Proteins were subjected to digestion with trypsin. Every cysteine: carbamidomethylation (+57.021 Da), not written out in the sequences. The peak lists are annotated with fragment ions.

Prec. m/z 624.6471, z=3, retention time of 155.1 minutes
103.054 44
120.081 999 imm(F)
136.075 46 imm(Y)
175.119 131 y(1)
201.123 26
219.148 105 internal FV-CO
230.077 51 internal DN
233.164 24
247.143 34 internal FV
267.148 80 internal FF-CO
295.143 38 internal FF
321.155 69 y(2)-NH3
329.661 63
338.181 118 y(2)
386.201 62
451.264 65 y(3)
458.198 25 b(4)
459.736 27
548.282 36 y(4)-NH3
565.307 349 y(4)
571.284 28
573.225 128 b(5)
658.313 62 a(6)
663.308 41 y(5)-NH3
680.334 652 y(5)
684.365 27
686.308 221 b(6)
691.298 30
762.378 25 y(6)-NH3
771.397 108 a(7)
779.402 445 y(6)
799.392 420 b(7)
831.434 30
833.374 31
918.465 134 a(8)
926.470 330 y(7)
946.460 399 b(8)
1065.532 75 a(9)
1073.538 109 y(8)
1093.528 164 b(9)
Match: DEGRDILFFVDNIYR - 99%
Formula: C85H126N22O26; Calculated mass: 1870.9214 Da; Intensity explained: 93%; Backbone bonds with an ion: 11 of 14; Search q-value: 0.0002; Residues the ladder does not order: D1-R4